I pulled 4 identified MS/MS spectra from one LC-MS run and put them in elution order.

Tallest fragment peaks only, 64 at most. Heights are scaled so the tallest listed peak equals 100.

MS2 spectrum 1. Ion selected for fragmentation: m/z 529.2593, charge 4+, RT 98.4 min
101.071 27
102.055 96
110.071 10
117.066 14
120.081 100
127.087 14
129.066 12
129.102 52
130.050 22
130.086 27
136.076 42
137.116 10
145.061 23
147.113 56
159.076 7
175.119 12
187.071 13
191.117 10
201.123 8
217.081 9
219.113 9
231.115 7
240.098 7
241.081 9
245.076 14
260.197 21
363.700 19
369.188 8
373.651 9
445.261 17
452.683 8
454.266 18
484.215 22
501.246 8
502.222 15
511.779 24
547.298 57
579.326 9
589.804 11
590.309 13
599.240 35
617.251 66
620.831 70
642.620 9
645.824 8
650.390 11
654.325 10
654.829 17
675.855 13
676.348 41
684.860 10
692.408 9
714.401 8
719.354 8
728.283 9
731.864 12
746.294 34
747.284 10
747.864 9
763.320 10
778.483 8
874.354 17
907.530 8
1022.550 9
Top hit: ERTDDEQFADEKNYLIK (near certain)
Matched peaks:
101.071	imm(Q)
102.055	a1+
120.081	imm(F)
129.102	y1-H2O+
130.086	y1-NH3+
136.076	imm(Y)
147.113	y1+
159.076	internal AD-CO
187.071	internal AD
191.117	internal FA-CO
217.081	internal TD
219.113	internal FA
245.076	internal DE
260.197	y2+
369.188	b3-H2O+
373.651	b6++
445.261	y7-H2O++
454.266	y7++
484.215	b4-H2O+
502.222	b4+
511.779	y8++
547.298	y9++
599.240	b5-H2O+
617.251	b5+
620.831	y10++
650.390	y5+
675.855	y11-H2O++
676.348	y11-NH3++
684.860	y11++
728.283	b6-H2O+
746.294	b6+
778.483	y6+
874.354	b7+
907.530	y7+
1022.550	y8+

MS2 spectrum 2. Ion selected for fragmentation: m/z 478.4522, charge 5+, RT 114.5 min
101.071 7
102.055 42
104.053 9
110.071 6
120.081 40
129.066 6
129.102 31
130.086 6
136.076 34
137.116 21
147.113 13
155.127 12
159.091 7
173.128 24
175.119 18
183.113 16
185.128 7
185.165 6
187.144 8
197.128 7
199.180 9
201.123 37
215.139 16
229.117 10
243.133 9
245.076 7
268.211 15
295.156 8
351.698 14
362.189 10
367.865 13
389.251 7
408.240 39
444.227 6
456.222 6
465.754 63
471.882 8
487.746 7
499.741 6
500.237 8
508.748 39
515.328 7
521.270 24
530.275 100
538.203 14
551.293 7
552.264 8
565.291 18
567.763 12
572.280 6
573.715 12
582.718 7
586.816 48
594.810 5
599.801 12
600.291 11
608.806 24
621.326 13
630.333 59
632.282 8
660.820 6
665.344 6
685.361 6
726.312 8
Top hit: KKEEKEDEISLEDLIERER (near certain)
Matched peaks:
102.055	imm(E)
129.102	b2++
173.128	internal IS-CO
175.119	y1+
183.113	internal IS-H2O
201.123	internal IS
215.139	internal EI-CO
229.117	internal DL
243.133	internal EI
245.076	internal ED
295.156	y4++
351.698	y5++
408.240	y6++
444.227	b7++
465.754	y7++
499.741	b8-H2O++
500.237	b8-NH3++
508.748	b8++
521.270	y8-H2O++
530.275	y8++
565.291	b9++
572.280	y4-NH3+
586.816	y9++
599.801	b10-H2O++
600.291	b10-NH3++
608.806	b10++
621.326	y10-H2O++
630.333	y10++
665.344	b11++
685.361	y5-NH3+

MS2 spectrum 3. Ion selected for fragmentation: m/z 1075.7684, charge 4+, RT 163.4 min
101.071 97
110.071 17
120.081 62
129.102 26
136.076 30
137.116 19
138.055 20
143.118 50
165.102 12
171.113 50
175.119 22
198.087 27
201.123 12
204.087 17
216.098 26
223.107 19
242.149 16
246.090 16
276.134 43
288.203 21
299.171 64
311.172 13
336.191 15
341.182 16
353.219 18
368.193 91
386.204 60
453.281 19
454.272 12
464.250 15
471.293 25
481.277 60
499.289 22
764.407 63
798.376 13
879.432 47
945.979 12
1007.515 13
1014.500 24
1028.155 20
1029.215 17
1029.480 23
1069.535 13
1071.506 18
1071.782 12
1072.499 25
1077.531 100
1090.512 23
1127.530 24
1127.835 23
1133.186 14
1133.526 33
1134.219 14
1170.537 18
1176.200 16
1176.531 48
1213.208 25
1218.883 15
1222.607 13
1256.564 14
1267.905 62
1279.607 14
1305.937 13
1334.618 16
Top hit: GLQSIFQEQGMAESVHTWQDHGYLATYTNKN(+0.98)GSFANLR (very likely)
Matched peaks:
101.071	imm(Q)
110.071	imm(H)
120.081	imm(F)
136.076	imm(Y)
143.118	a2+
171.113	b2+
175.119	y1+
198.087	internal QS-H2O
201.123	internal SI
216.098	internal QS
242.149	internal LQ
276.134	internal FQ
288.203	y2+
299.171	b3+
368.193	b4-H2O+
386.204	b4+
471.293	a5+
481.277	b5-H2O+
499.289	b5+
764.407	y7+
879.432	y8+
945.979	y17++
1007.515	y9+
1014.500	y18++
1071.506	y28+++
1090.512	y29+++
1127.530	y20-NH3++
1133.186	y30+++
1133.526	y30+++ 13C
1176.200	y31+++
1176.531	y31+++ 13C
1218.883	y32+++
1222.607	y11+
1267.905	y33+++
1279.607	y22++
1334.618	y35+++

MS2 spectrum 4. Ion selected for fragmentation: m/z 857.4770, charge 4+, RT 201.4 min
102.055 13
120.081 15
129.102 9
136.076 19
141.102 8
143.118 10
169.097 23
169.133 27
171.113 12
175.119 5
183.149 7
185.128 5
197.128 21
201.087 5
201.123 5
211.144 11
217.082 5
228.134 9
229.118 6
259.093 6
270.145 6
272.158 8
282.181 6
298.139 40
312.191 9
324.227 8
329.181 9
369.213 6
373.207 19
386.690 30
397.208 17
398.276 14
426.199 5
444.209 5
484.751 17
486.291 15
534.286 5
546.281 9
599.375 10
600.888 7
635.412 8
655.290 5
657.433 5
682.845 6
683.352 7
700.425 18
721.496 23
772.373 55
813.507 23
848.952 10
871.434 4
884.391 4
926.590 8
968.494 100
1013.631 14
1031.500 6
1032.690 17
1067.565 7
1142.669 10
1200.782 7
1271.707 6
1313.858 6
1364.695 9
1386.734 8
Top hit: KLGVPLLPLTPAIYTGAVEEPAEVPVPEQGWR (very likely)
Matched peaks:
102.055	imm(E)
136.076	imm(Y)
141.102	b3-H2O++
143.118	internal LG-CO
169.097	internal PA
169.133	internal VP-CO
171.113	internal LG
175.119	y1+
183.149	internal PL-CO
185.128	internal AI
197.128	internal VP
201.087	internal AE
201.123	internal VE-CO
211.144	internal PL
228.134	internal GAV
229.118	internal VE
259.093	internal EE
270.145	internal TPA
282.181	b3-NH3+
298.139	internal EPA
312.191	internal PLT
324.227	internal PLL
329.181	internal TGAV
386.690	y6++
397.208	internal PAEV
398.276	b4+
484.751	y8++
534.286	y9++
546.281	y4+
600.888	b12++
635.412	internal PLLPLT
657.433	b13++
682.845	y12++
683.352	y12++ 13C
721.496	b7+
772.373	y6+
871.434	y7+
968.494	y8+
1032.690	b10+
1067.565	y9+
1200.782	b12+
1313.858	b13+
1364.695	y12+

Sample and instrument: The sample was obtained from Homo sapiens. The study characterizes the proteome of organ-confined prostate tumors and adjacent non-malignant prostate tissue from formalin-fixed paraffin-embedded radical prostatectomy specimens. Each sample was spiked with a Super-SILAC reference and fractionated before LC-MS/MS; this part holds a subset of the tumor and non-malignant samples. Proteins were subjected to digestion with trypsin. Ion dissociation was performed by HCD.